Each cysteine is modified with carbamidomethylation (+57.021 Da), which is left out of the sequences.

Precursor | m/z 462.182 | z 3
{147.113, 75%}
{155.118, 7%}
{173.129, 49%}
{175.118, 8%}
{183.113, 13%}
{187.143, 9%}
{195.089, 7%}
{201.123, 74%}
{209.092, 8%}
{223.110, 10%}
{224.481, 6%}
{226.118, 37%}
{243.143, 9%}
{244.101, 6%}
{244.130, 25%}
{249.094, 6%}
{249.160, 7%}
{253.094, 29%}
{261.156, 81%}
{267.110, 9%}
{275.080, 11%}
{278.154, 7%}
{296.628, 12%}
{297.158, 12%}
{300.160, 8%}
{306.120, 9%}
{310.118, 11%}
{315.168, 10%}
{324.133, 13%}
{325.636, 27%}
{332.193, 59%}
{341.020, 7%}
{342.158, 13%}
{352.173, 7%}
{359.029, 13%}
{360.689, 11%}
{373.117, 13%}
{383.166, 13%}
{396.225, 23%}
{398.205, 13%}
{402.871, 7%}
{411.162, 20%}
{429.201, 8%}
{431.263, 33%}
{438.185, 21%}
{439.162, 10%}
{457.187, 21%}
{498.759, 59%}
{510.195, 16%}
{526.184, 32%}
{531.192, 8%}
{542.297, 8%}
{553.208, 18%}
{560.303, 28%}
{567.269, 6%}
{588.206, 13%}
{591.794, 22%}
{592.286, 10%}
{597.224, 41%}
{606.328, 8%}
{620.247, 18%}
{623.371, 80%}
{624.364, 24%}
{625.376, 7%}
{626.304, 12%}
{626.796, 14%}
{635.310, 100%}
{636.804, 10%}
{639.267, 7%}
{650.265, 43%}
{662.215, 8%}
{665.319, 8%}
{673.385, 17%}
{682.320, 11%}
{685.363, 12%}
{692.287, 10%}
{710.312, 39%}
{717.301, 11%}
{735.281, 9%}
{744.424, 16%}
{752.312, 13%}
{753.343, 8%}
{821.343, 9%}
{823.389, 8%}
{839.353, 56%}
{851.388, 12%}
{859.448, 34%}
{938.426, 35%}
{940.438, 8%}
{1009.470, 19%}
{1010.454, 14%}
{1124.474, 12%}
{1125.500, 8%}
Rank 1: FGHDYDPDCMK (90%)
PTMs: only the fixed ones | Elemental formula: C59H81N15O20S2 | Theoretical neutral mass: 1383.5224 Da | Bonds covered: 8 of 10 | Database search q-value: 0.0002 | Precursor neutral mass: 1383.524 Da | Residues the ladder does not order: F1-H3
Assignments:
ion	m/z
y1	147.113
y5	650.265
y5 2+	325.636
y3	438.185
b4	457.187
y4	553.208
b5	620.247
b3	342.158
b6	735.281
y2	278.154
Likely interfering peptide: LSGEHDALEVANK, charge 3, m/z 461.57; its peaks: b2 201.123, y2 261.156, y3 332.193, y4 431.263, y5 560.303, b7 710.312, y7 744.424, y8 859.448

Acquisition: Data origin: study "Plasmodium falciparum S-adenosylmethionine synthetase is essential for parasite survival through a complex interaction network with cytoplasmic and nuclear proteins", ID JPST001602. Biotin labelling (50 µM); streptavidin bead enrichment; SP3 tryptic digestion; nanoLC on HSS-T3 C18 with a 40-min gradient; Orbitrap Exploris 480 positive-mode DDA Top10; label-free quantification in MaxQuant; three technical replicates. Conditions of this sample: organism: Plasmodium falciparum; strain: NF54; extract: streptavidin pull-down of biotinylated proteins; method: nanoLC-MS/MS Orbitrap Exploris 480 DDA positive mode. Digestion was done with trypsin. These are HCD spectra.